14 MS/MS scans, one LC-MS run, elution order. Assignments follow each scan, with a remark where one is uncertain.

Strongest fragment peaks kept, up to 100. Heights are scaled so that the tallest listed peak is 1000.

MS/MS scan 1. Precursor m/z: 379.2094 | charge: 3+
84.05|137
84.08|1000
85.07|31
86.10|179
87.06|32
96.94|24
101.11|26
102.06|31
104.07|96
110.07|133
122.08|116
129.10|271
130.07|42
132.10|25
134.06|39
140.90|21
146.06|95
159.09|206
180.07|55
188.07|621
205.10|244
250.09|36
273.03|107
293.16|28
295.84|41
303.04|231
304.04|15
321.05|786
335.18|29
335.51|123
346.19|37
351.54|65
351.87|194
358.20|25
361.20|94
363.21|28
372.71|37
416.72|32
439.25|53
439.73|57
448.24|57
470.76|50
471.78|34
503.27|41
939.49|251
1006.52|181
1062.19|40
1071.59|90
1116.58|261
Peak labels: -
Hits: unassigned

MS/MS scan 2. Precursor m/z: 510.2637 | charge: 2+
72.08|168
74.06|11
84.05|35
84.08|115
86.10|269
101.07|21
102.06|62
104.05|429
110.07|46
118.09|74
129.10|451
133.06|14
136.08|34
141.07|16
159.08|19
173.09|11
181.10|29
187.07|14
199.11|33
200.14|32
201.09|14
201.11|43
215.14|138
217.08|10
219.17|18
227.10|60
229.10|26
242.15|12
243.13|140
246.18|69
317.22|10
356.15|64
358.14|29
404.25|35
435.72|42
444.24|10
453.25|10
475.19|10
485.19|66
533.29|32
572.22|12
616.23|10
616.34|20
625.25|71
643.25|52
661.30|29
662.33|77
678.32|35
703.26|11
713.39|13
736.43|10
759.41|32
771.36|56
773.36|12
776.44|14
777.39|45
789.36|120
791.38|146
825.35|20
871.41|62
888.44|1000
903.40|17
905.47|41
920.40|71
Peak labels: -
Hits: not identified
Several fragments fit a peptide of similar m/z: MPEEESAKV, 2+, precursor 510.24. Ions: 118.09 = y1+; 229.10 = b2+; 246.18 = y2+; 317.22 = y3+; 358.14 = b3+; 404.25 = y4+; 533.29 = y5+; 616.23 = b5+; 662.33 = y6+; 703.26 = b6+; 791.38 = y7+; 888.44 = y8+

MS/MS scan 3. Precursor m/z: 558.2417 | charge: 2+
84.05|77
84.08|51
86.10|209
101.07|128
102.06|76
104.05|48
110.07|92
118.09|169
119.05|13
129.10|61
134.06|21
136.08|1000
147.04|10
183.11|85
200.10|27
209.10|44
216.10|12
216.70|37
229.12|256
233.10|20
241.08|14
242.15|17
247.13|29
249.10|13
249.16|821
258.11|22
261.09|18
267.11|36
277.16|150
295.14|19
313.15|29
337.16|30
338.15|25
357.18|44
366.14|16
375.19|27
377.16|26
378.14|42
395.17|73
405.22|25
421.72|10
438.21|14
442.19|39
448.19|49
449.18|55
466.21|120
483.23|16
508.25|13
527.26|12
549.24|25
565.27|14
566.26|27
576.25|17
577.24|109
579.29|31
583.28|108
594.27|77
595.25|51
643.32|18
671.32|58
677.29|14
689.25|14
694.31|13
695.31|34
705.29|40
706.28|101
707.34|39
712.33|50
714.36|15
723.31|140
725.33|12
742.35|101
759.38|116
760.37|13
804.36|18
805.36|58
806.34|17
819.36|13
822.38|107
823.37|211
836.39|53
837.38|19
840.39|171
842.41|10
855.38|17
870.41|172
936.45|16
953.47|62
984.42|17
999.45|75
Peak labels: -
Hits: not identified
Several fragments fit a peptide of similar m/z: YLQEHAQEV, 2+, precursor 558.77. Ions: 118.09 = y1+; 247.13 = y2+; 277.16 = b2+; 375.19 = y3+; 405.22 = b3+; 583.28 = y5+; 671.32 = b5+; 712.33 = y6+; 742.35 = b6+; 840.39 = y7+; 870.41 = b7+; 953.47 = y8+

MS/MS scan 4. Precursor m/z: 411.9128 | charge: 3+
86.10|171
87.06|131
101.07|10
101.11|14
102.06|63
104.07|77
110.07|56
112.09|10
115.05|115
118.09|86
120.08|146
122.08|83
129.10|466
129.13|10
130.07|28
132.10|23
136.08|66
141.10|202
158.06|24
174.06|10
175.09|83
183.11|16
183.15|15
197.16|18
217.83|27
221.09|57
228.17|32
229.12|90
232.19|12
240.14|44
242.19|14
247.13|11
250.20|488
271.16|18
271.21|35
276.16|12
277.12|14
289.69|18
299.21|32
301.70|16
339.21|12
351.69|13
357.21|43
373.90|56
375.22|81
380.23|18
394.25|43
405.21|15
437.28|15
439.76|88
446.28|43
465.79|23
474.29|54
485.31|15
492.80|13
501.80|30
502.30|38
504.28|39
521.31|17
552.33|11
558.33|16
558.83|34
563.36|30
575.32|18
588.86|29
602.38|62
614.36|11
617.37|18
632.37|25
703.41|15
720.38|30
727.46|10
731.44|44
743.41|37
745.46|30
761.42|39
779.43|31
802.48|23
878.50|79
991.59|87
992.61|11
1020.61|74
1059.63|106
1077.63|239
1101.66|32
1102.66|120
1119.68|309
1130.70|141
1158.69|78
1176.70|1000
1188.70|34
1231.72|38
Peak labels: -
Hits: unidentified

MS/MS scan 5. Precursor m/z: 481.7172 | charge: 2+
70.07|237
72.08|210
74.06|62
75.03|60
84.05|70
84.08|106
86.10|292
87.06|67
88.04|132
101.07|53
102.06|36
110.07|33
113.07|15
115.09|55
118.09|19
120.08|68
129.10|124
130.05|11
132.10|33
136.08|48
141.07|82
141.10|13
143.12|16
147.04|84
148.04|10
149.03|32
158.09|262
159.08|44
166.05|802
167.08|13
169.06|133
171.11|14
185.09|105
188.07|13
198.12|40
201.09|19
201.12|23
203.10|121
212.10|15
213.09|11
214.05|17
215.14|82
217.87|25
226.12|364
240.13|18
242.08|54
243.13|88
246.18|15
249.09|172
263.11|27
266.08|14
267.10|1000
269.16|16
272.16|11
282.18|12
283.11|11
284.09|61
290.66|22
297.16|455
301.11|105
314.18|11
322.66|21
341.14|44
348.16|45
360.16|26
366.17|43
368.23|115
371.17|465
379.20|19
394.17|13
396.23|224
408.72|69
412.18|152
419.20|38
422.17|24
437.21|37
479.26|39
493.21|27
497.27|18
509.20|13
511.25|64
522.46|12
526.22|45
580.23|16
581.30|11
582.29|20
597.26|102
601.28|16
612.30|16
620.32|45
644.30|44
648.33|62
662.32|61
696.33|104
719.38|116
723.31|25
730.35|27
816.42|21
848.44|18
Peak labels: -
Hits: not identified

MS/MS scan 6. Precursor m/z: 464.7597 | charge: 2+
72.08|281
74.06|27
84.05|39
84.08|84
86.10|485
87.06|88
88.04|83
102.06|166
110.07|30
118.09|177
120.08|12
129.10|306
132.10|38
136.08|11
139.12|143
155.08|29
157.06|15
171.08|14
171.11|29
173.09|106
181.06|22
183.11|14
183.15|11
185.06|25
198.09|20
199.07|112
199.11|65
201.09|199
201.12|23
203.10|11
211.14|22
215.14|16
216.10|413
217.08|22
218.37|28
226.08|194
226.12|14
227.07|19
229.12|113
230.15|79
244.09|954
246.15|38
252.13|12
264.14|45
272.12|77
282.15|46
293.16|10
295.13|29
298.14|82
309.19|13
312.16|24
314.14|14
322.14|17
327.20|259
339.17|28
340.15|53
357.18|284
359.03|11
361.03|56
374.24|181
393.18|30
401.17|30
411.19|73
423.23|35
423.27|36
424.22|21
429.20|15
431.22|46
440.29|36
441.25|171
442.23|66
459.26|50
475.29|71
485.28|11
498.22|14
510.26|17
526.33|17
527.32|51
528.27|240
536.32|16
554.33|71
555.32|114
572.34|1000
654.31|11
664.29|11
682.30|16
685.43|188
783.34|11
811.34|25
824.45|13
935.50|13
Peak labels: 132.10 = y1+ +I; 246.15 = y2+ +N; 374.24 = y3+ +K; 475.29 = y4+ +T; 572.34 = y5+ +P; 685.43 = y6+ +I; 244.09 = b2+ +NE; 357.18 = b3+ +I; 229.12 = y2-NH3+; 554.33 = y5-H2O+; 555.32 = y5-NH3+; 226.08 = b2-H2O+; 227.07 = b2-NH3+; 339.17 = b3-H2O+; 340.15 = b3-NH3+; 87.06 = a1+; 216.10 = a2+; 171.11 = PT-CO internal; 183.15 = IP-CO internal; 199.11 = PT internal; 211.14 = IP internal; 230.15 = TK internal; 309.19 = PTK-H2O internal; 327.20 = PTK internal; 440.29 = IPTK internal; 441.25 = PTKN internal; 74.06 = immonium T; 84.05 = immonium E-H2O; 84.08 = immonium K-NH3; 86.10 = immonium L/I; 102.06 = immonium E
Hits:
* NEIPTKNI (95%)
Chemical formula: C40H69N11O14
Monoisotopic mass: 927.5025 Da
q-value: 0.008
Protein: Endoplasmic reticulum lectin 1 (ERLEC1, Q96DZ1)

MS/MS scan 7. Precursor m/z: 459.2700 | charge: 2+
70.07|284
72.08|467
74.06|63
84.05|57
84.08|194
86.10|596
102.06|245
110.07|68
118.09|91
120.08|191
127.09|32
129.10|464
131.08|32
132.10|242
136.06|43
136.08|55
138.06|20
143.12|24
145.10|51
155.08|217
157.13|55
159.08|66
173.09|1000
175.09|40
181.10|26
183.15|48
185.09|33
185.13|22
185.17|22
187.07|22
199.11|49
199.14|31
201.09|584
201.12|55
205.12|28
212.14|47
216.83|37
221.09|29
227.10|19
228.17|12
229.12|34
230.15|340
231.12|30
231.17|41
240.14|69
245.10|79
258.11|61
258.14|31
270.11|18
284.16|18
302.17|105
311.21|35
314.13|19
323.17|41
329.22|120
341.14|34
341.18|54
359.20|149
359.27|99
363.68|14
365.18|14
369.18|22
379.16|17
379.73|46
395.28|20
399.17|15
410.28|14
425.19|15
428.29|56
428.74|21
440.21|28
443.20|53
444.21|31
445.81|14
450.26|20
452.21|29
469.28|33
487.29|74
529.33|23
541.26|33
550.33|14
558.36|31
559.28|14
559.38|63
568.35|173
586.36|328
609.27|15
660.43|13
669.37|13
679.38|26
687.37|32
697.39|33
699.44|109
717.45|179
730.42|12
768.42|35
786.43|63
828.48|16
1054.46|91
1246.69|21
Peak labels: 132.10 = y1+ +I; 231.17 = y2+ +V; 359.27 = y3+ +K; 230.15 = b2+ +KT; 359.20 = b3+ +E; 559.28 = b5+ +AE; 687.37 = b6+ +K; 786.43 = b7+ +V; 212.14 = b2-H2O+; 341.18 = b3-H2O+; 541.26 = b5-H2O+; 669.37 = b6-H2O+; 768.42 = b7-H2O+; 450.26 = precursor-H2O++; 72.08 = immonium V; 74.06 = immonium T; 84.05 = immonium E-H2O; 84.08 = immonium K-NH3; 86.10 = immonium L/I; 102.06 = immonium E
Hits:
* KTEAEKVI (70%)

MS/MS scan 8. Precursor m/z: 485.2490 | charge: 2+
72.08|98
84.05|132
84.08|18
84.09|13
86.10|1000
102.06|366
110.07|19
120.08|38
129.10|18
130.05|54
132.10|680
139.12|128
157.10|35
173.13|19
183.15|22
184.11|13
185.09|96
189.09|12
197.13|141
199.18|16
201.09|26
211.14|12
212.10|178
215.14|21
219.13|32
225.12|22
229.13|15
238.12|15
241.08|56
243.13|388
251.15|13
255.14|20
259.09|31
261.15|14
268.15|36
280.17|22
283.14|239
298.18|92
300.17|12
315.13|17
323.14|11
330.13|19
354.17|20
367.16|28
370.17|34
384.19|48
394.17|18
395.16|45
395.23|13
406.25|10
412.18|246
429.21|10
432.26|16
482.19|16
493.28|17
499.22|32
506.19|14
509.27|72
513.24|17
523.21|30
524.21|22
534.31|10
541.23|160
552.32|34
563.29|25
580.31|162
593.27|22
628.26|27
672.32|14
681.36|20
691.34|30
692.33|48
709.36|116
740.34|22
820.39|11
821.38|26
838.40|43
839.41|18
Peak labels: 132.10 = y1+ +L; 261.15 = y2+ +E; 672.32 = y6+; 185.09 = b2+ +SP; 298.18 = b3+ +I; 395.23 = b4+ +P; 509.27 = b5+ +N; 580.31 = b6+ +A; 709.36 = b7+ +E; 838.40 = b8+ +E; 243.13 = y2-H2O+; 280.17 = b3-H2O+; 563.29 = b6-NH3+; 691.34 = b7-H2O+; 692.33 = b7-NH3+; 820.39 = b8-H2O+; 157.10 = a2+; 552.32 = a6+; 681.36 = a7+; 183.15 = PI-CO internal; 184.11 = PN-CO internal; 201.09 = AE internal; 211.14 = PI internal; 212.10 = PN internal; 241.08 = EE-H2O internal; 259.09 = EE internal; 283.14 = PNA internal; 315.13 = NAE internal; 330.13 = AEE internal; 412.18 = PNAE internal; 493.28 = PIPNA internal; 541.23 = PNAEE internal; 84.05 = immonium E-H2O; 86.10 = immonium L/I; 102.06 = immonium E
Hits:
* SPIPNAEEL (95%)
Chemical formula: C42H68N10O16
Monoisotopic mass: 968.4815 Da
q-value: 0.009
Protein: Disheveled-associated activator of morphogenesis 2 (DAAM2, Q86T65)

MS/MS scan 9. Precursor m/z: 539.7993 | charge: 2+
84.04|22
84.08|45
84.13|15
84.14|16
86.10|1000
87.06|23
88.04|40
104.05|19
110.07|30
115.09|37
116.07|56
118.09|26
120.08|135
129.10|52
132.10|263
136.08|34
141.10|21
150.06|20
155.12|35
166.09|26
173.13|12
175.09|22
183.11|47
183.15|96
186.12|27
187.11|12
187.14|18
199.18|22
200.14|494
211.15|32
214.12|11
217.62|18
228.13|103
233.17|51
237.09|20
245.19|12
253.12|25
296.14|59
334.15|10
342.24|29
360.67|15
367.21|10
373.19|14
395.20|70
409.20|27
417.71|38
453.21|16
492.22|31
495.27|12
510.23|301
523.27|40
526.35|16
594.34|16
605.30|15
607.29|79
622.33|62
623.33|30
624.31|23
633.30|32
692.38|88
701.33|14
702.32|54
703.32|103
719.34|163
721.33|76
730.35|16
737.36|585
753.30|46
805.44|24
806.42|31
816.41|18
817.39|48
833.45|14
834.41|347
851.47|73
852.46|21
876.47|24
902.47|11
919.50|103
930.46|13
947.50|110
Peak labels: 132.10 = y1+ +L; 245.19 = y2+ +I; 342.24 = y3+ +P; 851.47 = y8+; 228.13 = b2+ +NI; 523.27 = b5+ +GTH; 622.33 = b6+ +V; 737.36 = b7+ +D; 834.41 = b8+ +P; 417.71 = b8++; 947.50 = b9+ +I; 833.45 = y8-H2O+; 605.30 = b6-NH3+; 719.34 = b7-H2O+; 360.67 = b7-NH3++; 816.41 = b8-H2O+; 817.39 = b8-NH3+; 409.20 = b8-NH3++; 930.46 = b9-NH3+; 87.06 = a1+; 200.14 = a2+; 495.27 = a5+; 594.34 = a6+; 806.42 = a8+; 919.50 = a9+; 183.15 = PI-CO internal; 211.15 = PI internal; 296.14 = GTH internal; 395.20 = GTHV internal; 453.21 = THVD internal; 86.10 = immonium L/I; 88.04 = immonium D; 110.07 = immonium H
Hits:
* NIGTHVDPIL (90%)
Chemical formula: C48H79N13O15
Monoisotopic mass: 1077.5819 Da
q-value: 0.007
Protein: Vacuolar protein sorting-associated protein 41 homolog (VPS41, P49754)

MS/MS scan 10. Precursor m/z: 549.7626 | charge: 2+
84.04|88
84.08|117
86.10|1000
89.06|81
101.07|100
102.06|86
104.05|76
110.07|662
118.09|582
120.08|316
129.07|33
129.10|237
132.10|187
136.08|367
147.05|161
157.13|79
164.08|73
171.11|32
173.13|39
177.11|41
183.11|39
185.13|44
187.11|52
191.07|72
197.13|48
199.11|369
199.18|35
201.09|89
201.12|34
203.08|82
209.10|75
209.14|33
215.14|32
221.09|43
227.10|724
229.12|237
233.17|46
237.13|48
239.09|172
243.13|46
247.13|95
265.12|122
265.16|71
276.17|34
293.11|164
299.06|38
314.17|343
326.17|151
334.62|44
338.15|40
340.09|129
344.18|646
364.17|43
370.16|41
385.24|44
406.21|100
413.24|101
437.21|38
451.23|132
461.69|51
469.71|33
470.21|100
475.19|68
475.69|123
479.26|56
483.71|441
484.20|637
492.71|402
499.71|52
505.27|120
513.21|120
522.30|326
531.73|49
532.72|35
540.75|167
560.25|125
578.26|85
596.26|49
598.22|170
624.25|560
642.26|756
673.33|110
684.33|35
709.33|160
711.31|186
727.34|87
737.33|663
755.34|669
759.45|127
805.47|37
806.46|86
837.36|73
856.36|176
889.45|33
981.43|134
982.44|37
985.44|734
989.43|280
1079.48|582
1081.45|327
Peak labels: 118.09 = y1+ +V; 247.13 = y2+ +E; 755.34 = y7+; 985.44 = y9+ +ET; 243.13 = b2+ +LE; 344.18 = b3+ +T; 981.43 = b9+; 229.12 = y2-H2O+; 737.33 = y7-H2O+; 326.17 = b3-H2O+; 215.14 = a2+; 540.75 = precursor-H2O++; 406.21 = GYKG internal; 84.04 = immonium E-H2O; 84.08 = immonium K-NH3; 86.10 = immonium L/I; 102.06 = immonium E; 136.08 = immonium Y
Hits:
* LETCGYKGEV (35%)

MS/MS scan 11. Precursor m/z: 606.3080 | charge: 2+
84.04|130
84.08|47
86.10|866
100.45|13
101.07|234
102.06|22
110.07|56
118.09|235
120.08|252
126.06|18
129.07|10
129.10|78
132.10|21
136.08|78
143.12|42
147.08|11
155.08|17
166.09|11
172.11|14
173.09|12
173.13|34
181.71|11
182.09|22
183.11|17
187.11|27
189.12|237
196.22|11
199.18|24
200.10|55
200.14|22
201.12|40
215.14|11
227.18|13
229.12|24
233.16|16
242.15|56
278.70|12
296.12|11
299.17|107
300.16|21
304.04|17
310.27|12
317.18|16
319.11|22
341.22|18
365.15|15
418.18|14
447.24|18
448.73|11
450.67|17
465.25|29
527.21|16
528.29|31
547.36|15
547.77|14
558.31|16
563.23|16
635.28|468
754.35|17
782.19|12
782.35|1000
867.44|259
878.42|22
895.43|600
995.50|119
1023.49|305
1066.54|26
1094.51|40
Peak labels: 118.09 = y1+ +V; 189.12 = y2+ +A; 317.18 = y3+ +Q; 635.28 = b5+; 782.35 = b6+ +F; 895.43 = b7+ +I; 1023.49 = b8+ +Q; 547.77 = b9++ +A; 299.17 = y3-H2O+; 300.16 = y3-NH3+; 878.42 = b7-NH3+; 754.35 = a6+; 867.44 = a7+; 995.50 = a8+; 172.11 = QA-CO internal; 200.10 = QA internal; 242.15 = IQ internal; 84.04 = immonium E-H2O; 86.10 = immonium L/I; 101.07 = immonium Q; 102.06 = immonium E; 120.08 = immonium F
Hits:
* REFSDFIQAV (90%)
Chemical formula: C55H82N14O17
Monoisotopic mass: 1210.5982 Da
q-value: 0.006
Protein: Protein strawberry notch homolog 1 (SBNO1, A3KN83)

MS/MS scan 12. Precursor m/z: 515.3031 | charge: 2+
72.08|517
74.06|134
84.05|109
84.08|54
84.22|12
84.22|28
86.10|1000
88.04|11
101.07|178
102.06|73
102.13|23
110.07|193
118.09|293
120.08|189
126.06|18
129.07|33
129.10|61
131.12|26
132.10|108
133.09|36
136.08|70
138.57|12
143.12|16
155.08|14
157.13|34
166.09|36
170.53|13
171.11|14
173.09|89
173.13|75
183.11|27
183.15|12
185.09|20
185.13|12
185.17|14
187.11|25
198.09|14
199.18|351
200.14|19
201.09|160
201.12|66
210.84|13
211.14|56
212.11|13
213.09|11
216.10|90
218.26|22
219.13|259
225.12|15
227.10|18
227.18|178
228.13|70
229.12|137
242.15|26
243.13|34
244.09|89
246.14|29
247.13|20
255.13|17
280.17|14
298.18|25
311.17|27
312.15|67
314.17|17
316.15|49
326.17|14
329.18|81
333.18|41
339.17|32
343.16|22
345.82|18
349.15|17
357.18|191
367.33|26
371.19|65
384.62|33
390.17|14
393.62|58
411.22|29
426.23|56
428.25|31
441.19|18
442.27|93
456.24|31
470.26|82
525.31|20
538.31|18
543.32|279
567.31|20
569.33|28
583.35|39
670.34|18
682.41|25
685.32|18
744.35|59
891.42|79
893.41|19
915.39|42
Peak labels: -
Hits: unknown

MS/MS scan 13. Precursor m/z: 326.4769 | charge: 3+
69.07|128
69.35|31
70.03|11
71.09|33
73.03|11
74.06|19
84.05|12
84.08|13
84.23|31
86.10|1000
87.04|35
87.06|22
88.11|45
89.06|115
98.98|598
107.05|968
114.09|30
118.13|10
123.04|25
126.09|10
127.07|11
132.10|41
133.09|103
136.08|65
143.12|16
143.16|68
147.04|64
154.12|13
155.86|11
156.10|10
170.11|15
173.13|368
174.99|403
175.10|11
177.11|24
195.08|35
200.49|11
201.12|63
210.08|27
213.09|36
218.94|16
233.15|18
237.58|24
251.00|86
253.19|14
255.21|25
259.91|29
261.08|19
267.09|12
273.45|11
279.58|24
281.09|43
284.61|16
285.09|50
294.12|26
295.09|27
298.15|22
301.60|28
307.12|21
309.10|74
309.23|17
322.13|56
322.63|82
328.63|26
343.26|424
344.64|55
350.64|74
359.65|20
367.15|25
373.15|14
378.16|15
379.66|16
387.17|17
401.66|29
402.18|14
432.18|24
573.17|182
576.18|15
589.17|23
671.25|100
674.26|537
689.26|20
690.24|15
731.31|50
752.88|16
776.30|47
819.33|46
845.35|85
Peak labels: -
Hits: no peptide assigned

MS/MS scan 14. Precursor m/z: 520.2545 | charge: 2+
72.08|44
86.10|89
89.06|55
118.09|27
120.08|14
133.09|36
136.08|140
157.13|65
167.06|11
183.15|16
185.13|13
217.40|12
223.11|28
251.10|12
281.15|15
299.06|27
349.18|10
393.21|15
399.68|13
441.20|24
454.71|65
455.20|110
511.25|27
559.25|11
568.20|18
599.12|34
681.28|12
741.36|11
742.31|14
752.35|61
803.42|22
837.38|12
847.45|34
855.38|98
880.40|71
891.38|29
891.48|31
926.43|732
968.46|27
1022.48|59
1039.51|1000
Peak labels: -
Hits: unassigned

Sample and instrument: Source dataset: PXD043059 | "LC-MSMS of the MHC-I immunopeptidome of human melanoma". The biological source of the sample is Homo sapiens. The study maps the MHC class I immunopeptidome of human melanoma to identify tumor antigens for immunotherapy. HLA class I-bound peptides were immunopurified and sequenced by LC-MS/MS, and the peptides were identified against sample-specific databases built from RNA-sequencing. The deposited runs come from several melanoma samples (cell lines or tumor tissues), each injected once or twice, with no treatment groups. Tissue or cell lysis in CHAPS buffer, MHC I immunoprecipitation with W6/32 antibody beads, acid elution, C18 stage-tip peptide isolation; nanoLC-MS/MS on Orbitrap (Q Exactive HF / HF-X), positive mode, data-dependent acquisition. Sample conditions: extract: MHC class I immunoprecipitated peptides. Data were acquired on peptides that had not been treated with a protease.